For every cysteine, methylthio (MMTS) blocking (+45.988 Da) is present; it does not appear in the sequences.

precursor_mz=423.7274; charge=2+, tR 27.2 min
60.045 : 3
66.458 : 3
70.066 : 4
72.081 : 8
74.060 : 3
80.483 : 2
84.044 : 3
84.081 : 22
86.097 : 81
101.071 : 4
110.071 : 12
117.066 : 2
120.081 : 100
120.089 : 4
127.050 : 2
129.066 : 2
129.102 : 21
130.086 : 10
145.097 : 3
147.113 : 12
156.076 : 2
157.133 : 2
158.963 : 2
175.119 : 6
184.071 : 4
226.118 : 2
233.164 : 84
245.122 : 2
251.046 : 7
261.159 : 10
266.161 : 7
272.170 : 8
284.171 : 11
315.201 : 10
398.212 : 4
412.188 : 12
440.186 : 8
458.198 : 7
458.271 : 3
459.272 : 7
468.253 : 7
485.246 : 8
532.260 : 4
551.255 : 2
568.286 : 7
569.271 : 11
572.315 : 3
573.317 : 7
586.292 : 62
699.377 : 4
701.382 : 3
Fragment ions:
mz,ion
147.113,y1
284.171,y2
398.212,y3
485.246,y4
586.292,y5
699.377,y6
261.159,b2
129.102,y1-H2O
130.086,y1-NH3
266.161,y2-H2O
568.286,y5-H2O
569.271,y5-NH3
233.164,a2
440.186,internal-TSNH
60.045,Imm-S
74.060,Imm-T
84.081,Imm-K-NH3
86.097,Imm-L/I
110.071,Imm-H
120.081,Imm-F
Ranking:
1. FITSNHK - 99%
Molecular formula: C38H59N11O11; Calculated monoisotopic mass: 845.4396 Da; Error: +0.8 ppm; Matched intensity: 78%; Cleavages seen: 6 of 6; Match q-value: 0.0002; From protein: 26S proteasome regulatory subunit RPN3 (RPN3, P40016); Organism: Saccharomyces cerevisiae; Neutral mass: 845.440 Da

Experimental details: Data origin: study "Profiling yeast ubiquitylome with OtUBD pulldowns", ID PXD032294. Origin (species): Saccharomyces cerevisiae. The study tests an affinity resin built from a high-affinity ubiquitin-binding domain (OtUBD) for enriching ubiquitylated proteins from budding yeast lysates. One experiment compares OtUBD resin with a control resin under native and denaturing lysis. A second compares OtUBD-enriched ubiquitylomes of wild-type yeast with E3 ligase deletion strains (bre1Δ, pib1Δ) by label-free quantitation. Sample conditions: material: whole cell lysate, affinity pulldown eluate; medium: YPD; time: mid-exponential phase. Protease used: trypsin. Mass spectrometer: Q Exactive.